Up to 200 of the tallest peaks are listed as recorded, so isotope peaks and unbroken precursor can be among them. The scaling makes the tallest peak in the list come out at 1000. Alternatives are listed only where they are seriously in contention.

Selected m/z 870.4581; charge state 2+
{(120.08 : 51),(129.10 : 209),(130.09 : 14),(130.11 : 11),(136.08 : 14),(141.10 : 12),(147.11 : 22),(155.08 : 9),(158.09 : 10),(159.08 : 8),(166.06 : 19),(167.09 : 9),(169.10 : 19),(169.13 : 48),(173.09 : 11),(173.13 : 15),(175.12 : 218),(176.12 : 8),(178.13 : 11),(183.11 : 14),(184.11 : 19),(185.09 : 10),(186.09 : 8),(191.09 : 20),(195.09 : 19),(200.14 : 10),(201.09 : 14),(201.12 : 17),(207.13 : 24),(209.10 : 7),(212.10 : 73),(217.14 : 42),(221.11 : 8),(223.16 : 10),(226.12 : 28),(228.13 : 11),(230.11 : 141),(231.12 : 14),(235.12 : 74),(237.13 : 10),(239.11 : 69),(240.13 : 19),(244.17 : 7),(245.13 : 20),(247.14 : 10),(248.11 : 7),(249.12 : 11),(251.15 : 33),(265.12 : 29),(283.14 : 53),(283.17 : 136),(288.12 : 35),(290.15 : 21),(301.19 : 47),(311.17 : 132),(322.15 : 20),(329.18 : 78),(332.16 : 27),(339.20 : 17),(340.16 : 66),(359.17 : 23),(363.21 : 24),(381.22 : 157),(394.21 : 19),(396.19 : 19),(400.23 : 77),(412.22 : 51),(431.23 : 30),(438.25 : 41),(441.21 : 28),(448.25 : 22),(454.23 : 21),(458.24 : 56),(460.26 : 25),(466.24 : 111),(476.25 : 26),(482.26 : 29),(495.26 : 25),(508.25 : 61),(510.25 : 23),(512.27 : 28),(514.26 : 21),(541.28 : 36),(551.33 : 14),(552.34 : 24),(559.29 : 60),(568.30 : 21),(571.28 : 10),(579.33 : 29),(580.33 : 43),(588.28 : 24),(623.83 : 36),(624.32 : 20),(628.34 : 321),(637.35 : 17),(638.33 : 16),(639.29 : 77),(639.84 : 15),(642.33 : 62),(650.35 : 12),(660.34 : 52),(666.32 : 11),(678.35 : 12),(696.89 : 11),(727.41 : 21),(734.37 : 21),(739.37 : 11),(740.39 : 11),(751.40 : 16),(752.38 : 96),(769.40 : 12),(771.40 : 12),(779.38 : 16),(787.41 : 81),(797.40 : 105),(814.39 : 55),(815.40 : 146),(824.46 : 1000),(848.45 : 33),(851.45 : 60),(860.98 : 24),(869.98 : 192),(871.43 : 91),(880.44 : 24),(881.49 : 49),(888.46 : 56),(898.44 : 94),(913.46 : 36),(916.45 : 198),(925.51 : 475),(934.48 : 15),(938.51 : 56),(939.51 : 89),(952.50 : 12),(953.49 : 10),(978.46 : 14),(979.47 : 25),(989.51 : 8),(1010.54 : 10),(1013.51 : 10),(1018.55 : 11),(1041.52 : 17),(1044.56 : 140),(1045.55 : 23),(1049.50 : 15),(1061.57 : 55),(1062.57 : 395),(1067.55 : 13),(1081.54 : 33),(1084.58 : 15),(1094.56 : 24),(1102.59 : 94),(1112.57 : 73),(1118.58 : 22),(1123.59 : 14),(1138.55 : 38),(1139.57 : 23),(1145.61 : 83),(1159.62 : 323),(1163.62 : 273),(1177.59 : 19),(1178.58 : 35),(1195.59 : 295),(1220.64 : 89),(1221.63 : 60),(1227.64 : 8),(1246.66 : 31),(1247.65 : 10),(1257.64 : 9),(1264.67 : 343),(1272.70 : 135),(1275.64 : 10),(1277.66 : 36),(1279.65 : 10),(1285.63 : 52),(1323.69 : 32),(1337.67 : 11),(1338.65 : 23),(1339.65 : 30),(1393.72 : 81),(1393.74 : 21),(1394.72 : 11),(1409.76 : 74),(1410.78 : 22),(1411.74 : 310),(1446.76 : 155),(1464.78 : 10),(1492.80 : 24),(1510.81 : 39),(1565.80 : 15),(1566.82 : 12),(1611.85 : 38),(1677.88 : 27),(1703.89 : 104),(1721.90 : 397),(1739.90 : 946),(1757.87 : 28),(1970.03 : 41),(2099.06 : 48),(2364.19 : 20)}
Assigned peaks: 120.08 = imm. F; 141.10 = internal PA-CO; 158.09 = y1-NH3; 159.08 = internal GT; 169.10 = internal PA; 173.13 = internal TV-CO; 175.12 = y1; 176.12 = y1 13C; 183.11 = internal TV-H2O; 201.12 = internal TV; 212.10 = b3-H2O; 221.11 = internal TH-H2O; 226.12 = internal PAG; 230.11 = b3; 231.12 = internal FT-H2O; 239.11 = internal TH; 247.14 = internal VF; 249.12 = internal FT; 290.15 = y2; 301.19 = a4; 311.17 = b4-H2O; 322.15 = internal TTH-H2O; 329.18 = b4; 339.20 = internal PAGI; 340.16 = internal TTH; 441.21 = internal TTHT; 448.25 = a5; 454.23 = internal PAGID; 458.24 = b5-H2O; 476.25 = b5; 514.26 = y5-NH3; 559.29 = b6-H2O; 623.83 = y12-H2O 2+; 624.32 = y12-NH3 2+; 628.34 = y6; 650.35 = a7; 660.34 = b7-H2O; 678.35 = b7; 727.41 = y7; 787.41 = a8; 797.40 = b8-H2O; 815.40 = b8; 824.46 = y8; 888.46 = a9; 898.44 = b9-H2O; 916.45 = b9; 925.51 = y9; 1013.51 = b10; 1044.56 = y10-H2O; 1045.55 = y10-NH3; 1062.57 = y10; 1084.58 = a11; 1094.56 = b11-H2O; 1112.57 = b11; 1145.61 = y11-H2O; 1163.62 = y11; 1246.66 = y12-H2O; 1264.67 = y12; 1393.72 = y13-H2O; 1394.72 = y13-H2O 13C; 1411.74 = y13; 1492.80 = y14-H2O; 1510.81 = y14; 1565.80 = b16; 1611.85 = y15; 1739.90 = prec
Likeliest peptide: AGTVFTTHTPVPAGIDR (very strong)
Calculated monoisotopic mass: 1738.9002 Da
Precursor error: +0.8 ppm
Explained intensity: 55%
Backbone bonds with an ion: 12 of 16
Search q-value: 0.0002
Source protein: glycogen phosphorylase (malP, A0ABY3YXX4)
Residues: 329-345
Stretches of unproven order: A1-G2, P12-I15

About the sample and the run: The biological source of the sample is Streptomyces rimosus subsp. rimosus. Digestion enzyme: trypsin. Recorded on Q Exactive HF. Fragments with a clear isotope pattern were recalculated as singly charged ions.